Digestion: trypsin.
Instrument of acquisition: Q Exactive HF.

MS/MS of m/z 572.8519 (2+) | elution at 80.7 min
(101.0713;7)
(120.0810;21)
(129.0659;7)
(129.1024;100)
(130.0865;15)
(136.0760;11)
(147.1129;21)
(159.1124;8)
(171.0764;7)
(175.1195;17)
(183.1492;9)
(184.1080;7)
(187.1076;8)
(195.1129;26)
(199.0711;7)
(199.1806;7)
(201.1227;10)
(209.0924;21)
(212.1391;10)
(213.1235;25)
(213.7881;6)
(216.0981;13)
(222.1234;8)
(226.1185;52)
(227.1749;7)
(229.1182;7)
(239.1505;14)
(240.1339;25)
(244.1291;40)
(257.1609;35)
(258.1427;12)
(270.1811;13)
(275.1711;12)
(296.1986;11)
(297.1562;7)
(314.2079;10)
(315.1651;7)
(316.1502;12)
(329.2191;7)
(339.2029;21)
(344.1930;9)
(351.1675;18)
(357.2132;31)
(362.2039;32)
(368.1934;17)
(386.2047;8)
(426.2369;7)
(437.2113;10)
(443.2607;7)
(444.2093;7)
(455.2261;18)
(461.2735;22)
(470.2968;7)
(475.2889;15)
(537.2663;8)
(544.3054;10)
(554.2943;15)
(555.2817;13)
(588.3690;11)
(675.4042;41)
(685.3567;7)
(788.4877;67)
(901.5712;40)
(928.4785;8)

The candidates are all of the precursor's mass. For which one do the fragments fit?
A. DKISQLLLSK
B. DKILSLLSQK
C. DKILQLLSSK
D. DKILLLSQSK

Chosen: B (DKILSLLSQK). b and y ions that find a matching peak: 5 for A, 11 for B, 7 for C and 8 for D.

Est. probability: 0.99
Fragment assignments: 101.07: immonium Q, 129.10: y1-H2O, 130.09: y1-NH3, 147.11: y1, 226.12: b2-H2O, 244.13: b2, 257.16: y2-H2O, 258.14: y2-NH3, 275.17: y2, 296.20: int. ILS-H2O, 314.21: int. ILS, 329.22: a3, 339.20: b3-H2O, 344.19: y3-H2O, 357.21: b3, 362.20: y3, 470.30: b4, 475.29: y4, 588.37: y5, 675.40: y6, 788.49: y7, 901.57: y8